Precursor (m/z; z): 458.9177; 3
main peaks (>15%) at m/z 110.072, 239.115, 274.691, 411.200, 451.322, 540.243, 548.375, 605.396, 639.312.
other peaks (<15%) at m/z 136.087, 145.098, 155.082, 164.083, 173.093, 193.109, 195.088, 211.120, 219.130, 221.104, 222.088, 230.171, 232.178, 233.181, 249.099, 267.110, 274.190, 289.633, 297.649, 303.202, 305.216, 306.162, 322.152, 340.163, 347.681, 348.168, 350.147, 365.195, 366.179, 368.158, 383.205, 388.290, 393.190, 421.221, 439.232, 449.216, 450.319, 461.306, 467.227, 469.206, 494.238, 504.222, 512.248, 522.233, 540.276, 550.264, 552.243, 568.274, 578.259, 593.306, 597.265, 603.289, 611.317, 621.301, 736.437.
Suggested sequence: ATTHEVMGPK(tmtpro), 99%
Mods: a TMTpro tag on K10 | Molecular formula: C53[13C]7H100N14[15N]2O18S | Calculated mass: 1373.7298 Da | Share of listed intensity explained: 83% | Cleavages seen: 7 of 9 | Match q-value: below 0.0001 | Source protein: Clathrin coat assembly protein AP180 (Snap91, Q61548) | Residues whose order the peaks leave open: A1-T2, T3-H4
Peaks accounted for: 110.072 [imm(H)]; 145.098 [a2]; 155.082 [b2-H2O]; 173.093 [b2]; 211.120 [internal-TH-CO]; 221.104 [internal-TH-H2O]; 239.115 [internal-TH]; 249.099 [internal-HE-H2O]; 267.110 [internal-HE]; 274.691 [y2++]; 303.202 [y3++]; 305.216 [tag ion]; 322.152 [internal-TTH-H2O]; 340.163 [internal-TTH]; 348.168 [internal-HEV-H2O]; 350.147 [internal-THE-H2O]; 366.179 [internal-HEV]; 368.158 [internal-THE]; 383.205 [a4]; 393.190 [b4-H2O]; 411.200 [b4]; 451.322 [y1]; 467.227 [internal-THEV]; 469.206 [internal-TTHE]; 512.248 [a5]; 522.233 [b5-H2O]; 540.243 [b5]; 548.375 [y2]; 605.396 [y3]; 611.317 [a6]; 621.301 [b6-H2O]; 639.312 [b6]; 736.437 [y4]

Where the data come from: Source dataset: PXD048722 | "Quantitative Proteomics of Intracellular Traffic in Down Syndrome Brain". Taxonomy: Mus musculus. Sample details: strain: Ts65Dn x B6C3F1 offspring; material: cerebral cortex synaptic fraction; extract: Triton-insoluble synaptic fraction. Peptides were generated by digestion with trypsin. The instrument in this experiment was Orbitrap Fusion.